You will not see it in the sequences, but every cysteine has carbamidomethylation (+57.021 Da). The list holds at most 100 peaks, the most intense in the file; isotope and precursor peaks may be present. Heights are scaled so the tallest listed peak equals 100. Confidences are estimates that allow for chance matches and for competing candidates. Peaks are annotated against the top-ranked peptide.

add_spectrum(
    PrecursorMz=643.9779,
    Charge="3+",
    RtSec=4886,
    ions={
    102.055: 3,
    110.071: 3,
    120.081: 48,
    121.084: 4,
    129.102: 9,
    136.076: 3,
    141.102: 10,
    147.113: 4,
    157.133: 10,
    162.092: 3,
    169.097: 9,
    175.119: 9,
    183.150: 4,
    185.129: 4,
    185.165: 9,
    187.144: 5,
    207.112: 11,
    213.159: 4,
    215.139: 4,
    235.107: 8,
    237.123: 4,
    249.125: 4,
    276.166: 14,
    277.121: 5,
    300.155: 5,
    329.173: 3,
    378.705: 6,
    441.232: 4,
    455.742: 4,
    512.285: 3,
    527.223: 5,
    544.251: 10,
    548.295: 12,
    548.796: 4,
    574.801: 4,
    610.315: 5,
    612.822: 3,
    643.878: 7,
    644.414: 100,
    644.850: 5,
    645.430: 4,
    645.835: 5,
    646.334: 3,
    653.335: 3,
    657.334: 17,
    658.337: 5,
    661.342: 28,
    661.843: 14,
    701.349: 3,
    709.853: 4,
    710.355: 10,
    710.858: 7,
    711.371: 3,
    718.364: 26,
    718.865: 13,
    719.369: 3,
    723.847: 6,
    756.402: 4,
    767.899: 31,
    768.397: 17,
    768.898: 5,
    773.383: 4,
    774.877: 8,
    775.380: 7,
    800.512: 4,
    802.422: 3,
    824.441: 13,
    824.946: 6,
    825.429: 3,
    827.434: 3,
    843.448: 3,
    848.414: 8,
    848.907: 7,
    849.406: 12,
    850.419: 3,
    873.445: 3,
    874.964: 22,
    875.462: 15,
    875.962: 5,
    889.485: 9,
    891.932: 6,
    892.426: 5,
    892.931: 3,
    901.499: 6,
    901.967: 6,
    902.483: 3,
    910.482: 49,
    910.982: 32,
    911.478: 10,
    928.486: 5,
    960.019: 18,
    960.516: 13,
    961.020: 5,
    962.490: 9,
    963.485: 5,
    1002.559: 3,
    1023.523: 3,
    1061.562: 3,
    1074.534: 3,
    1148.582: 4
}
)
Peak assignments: 175.119 [y1 +R]; 276.166 [y2 +T]; 849.406 [y7]; 962.490 [y8 +L]; 1061.562 [y9 +V]; 1148.582 [y10 +S]; 574.801 [y10^2+]; 610.315 [y11^2+ +A]; 645.835 [y12^2+ +A]; 710.355 [y13^2+ +E]; 774.877 [y14^2+ +E]; 848.414 [y15^2+ +F]; 891.932 [y16^2+ +S]; 235.107 [b2 +FS]; 701.349 [y13-H2O^2+]; 207.112 [a2]; 102.055 [Imm-E]; 120.081 [Imm-F]; 121.084 [Imm-F 13C]; 646.334 [y12^2+ 13C]; 710.858 [y13^2+ 13C]; 775.380 [y14^2+ 13C]; 892.426 [y16^2+ 13C]; 892.931 [y16^2+ 13C2]; 963.485 [y8 13C]
Suggested sequence: FSFEEAASVLSQDKDTR
Confidence: 99%
Modifications: none | Calculated mass: 1928.9116 Da | Mass error: +0.1 ppm | Share of listed intensity explained: 22% | Bond coverage: 12 of 16 | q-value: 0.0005

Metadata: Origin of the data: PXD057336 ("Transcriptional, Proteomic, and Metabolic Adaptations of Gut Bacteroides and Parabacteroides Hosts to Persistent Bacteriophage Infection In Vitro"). Protease: trypsin. Setup: Orbitrap Exploris 480, HCD.